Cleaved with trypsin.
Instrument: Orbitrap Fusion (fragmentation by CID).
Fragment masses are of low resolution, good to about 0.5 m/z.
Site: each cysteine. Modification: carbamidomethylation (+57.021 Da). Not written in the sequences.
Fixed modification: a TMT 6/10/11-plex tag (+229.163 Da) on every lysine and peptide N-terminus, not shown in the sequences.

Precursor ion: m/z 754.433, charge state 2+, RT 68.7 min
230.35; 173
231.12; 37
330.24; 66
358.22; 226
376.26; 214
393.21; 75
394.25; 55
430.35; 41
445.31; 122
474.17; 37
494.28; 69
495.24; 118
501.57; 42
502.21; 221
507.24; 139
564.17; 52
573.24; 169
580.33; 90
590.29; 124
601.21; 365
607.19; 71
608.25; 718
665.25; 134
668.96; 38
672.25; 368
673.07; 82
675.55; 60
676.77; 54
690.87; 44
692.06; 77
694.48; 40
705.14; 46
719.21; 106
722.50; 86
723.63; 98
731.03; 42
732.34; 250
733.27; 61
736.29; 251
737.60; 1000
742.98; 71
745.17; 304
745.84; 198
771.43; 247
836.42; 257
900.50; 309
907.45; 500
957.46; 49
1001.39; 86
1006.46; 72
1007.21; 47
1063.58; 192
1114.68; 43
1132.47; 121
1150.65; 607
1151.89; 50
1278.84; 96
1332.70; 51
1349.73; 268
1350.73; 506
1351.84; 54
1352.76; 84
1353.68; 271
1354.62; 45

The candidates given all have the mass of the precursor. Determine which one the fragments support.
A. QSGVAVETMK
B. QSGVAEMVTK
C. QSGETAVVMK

Option A.

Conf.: 99%
Fragment matches: {"330.24": "a1", "358.22": "b1", "376.26": "y1", "445.31": "b2", "474.17": "a3", "502.21": "b3", "507.24": "y2", "573.24": "a4", "590.29": "y3-H2O", "601.21": "b4", "608.25": "y3", "672.25": "b5", "673.07": "b5 M+1", "745.17": "precursor-H2O 2+", "771.43": "b6", "836.42": "y5", "900.50": "b7", "907.45": "y6", "1001.39": "b8", "1006.46": "y7", "1063.58": "y8", "1114.68": "b9-H2O", "1132.47": "b9", "1150.65": "y9"}